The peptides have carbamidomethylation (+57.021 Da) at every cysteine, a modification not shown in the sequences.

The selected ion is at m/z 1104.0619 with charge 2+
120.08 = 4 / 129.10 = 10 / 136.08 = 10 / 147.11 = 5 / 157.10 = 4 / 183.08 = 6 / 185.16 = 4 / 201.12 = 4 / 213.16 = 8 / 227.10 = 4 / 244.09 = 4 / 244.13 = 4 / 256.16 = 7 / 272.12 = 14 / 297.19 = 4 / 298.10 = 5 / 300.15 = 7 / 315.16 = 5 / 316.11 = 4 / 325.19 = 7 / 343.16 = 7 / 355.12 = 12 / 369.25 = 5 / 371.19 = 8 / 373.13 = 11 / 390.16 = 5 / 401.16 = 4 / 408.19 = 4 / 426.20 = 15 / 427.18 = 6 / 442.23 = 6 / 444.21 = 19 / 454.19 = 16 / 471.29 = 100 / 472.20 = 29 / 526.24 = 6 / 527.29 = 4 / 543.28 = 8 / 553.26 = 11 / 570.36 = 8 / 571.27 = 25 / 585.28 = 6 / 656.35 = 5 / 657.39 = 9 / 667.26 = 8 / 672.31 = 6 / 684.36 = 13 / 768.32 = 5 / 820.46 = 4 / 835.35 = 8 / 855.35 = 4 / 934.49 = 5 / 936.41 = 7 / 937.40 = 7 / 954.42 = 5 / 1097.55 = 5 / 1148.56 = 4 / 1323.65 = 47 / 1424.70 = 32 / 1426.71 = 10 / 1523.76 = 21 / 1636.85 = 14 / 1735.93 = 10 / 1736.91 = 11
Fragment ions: y1-H2O at 129.10 | imm Y at 136.08 | y1 at 147.11 | internal GV at 157.10 | b2-H2O at 183.08 | internal VI-CO at 185.16 | internal VT at 201.12 | internal VI at 213.16 | internal PE at 227.10 | internal ADG at 244.09 | internal GVV at 256.16 | internal DGV at 272.12 | b3-H2O at 298.10 | b3 at 316.11 | internal PGGL at 325.19 | internal ADGV at 343.16 | b4-H2O at 355.12 | internal GVVI at 369.25 | internal DGVV at 371.19 | b4 at 373.13 | internal PEY at 390.16 | a5 at 444.21 | b5-H2O at 454.19 | y5 at 471.29 | b5 at 472.20 | b6-H2O at 553.26 | y6 at 570.36 | b6 at 571.27 | y7 at 657.39 | b7 at 684.36 | y8 at 820.46 | y9 at 934.49 | y10 at 1097.55 | y12 at 1323.65 | y13 at 1424.70 | y14 at 1523.76 | y15 at 1636.85 | y16 at 1735.93
Interpretation: EADGVVIVTPEYNYSVPGGLK
ID confidence: 99%
Mods: none
Calculated mass: 2206.1158 Da
Precursor mass error: -3.0 ppm
Intensity explained: 76%
Cleavages seen: 14 of 20
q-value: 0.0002
Observed mass: 2206.109 Da
Order not fixed by the main ion series: E1-D3, P10-E11, P17-L20

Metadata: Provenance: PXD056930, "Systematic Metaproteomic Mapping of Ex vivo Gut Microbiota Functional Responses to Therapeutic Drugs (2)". Experimental condition: organism: human gut metagenome; material: feces (ex vivo cultured gut microbiota). Digestion: trypsin. Acquisition: HCD on Orbitrap Exploris 480.